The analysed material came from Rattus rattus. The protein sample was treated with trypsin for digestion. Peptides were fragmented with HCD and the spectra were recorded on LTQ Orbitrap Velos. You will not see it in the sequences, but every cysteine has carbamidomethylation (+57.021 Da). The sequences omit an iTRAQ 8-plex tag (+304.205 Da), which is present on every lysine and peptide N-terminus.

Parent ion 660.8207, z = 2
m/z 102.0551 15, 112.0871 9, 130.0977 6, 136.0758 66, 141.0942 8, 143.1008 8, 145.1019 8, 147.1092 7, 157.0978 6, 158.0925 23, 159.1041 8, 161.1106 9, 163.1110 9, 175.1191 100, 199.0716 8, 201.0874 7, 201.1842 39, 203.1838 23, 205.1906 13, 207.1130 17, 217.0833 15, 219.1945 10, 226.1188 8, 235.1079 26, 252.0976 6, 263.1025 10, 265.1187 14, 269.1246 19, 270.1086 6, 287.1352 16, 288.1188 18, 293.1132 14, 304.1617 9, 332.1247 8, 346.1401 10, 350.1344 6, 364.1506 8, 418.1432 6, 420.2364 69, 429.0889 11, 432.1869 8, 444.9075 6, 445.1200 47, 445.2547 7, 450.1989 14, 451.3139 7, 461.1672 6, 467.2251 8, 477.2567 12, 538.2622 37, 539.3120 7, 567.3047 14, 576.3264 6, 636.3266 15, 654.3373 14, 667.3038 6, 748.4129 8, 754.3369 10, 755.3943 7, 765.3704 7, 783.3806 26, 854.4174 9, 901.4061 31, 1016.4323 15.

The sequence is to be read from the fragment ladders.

The precursor is at m/z 660.8207, its charge is 2+, and its neutral mass is 1319.627 Da.

Starting from water plus a proton (19.018), the y series reads from the C-terminus:
y1 175.1191: +156.1013 = R
y2 304.1617: +129.0426 = E
y3 467.2251: +163.0634 = Y
y4 538.2622: +71.0371 = A
y5 667.3038: +129.0416 = E
y6 754.3369: +87.0331 = S
y7 901.4061: +147.0692 = F
Step from the last y ion to MH+: 419.23 = D with the terminal +304.21

b series, read from the N-terminus, beginning at a proton (1.007):
b1 420.2364: +419.2291 = D with the terminal +304.21
b2 567.3047: +147.0683 = F
b3 654.3373: +87.0326 = S
b4 783.3806: +129.0433 = E
b5 854.4174: +71.0368 = A
Difference between MH+ less water and the last b ion: 448.21 = a gap, left open

The assignment is DFSEAYER, and calculation gives its mass as 1319.630 Da.

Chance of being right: 0.99
Peak annotations: 175.1191 [y1], 420.2364 [b1], 136.0758 [imm(Y)], 538.2622 [y4], 901.4061 [y7], 235.1079 [internal FS], 783.3806 [b4], 158.0925 [y1-NH3], 288.1188 [internal SEA], 207.1130 [internal FS-CO], 287.1352 [y2-NH3], 217.0833 [internal SE], 102.0551 [imm(E)], 636.3266 [b3-H2O], 450.1989 [y3-NH3], 293.1132 [internal YE], 567.3047 [b2], 265.1187 [internal YE-CO], 654.3373 [b3], 346.1401 [internal FSE-H2O], 754.3369 [y6], 112.0871 [imm(R-NH3)], 304.1617 [y2], 854.4174 [b5], 467.2251 [y3], 199.0716 [internal SE-H2O], 364.1506 [internal FSE], 765.3704 [b4-H2O], 755.3943 [a4], 201.0874 [internal EA], 539.3120 [a2], 270.1086 [internal SEA-H2O], 667.3038 [y5]